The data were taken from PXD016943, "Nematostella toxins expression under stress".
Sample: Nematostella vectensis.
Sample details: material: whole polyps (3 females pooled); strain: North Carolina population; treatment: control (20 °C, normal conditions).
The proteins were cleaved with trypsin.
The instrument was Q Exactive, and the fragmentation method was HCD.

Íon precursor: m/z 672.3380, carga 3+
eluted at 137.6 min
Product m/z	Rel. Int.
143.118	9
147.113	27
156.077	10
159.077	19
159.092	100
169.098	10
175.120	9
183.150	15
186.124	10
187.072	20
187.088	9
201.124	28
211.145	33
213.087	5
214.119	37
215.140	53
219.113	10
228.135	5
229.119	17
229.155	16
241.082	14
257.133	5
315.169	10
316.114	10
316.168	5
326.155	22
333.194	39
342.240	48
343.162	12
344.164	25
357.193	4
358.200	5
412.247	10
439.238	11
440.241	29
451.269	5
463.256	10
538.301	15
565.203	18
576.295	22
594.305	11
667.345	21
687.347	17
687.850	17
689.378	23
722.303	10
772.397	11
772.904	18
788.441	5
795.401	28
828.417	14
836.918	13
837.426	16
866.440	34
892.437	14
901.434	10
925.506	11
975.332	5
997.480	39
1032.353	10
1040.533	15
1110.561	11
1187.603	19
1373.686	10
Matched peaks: 147.11: y1; 159.09: imm W; 186.12: a3; 214.12: b3; 315.17: a4; 316.11: internal EEG; 316.17: y2-NH3; 333.19: y2; 343.16: b4; 357.19: internal GLW; 463.26: y7(2+); 576.30: y4; 594.31: y9(2+); 687.35: y10(2+); 687.85: y10(2+) M+1; 689.38: y5; 772.40: y12(2+); 772.90: y12(2+) M+1; 788.44: y6; 836.92: y13(2+); 837.43: y13(2+) M+1; 892.44: y14-H2O(2+); 901.43: y14(2+); 925.51: y7; 1040.53: y8; 1187.60: y9; 1373.69: y10
Possible sequences:
1. GGVEEGLWFDHVLGWWK, confident
Chemical formula: C98H131N23O24; Calculated monoisotopic mass: 2013.9737 Da; Precursor mass error: +9.1 ppm; Matched intensity: 43%; Backbone bonds with an ion: 12 of 16; Protein match: Sulfotransferase domain-containing protein (NEMVEDRAFT_v1g106239, A7S681); Location: 150-166; Organism: Nematostella vectensis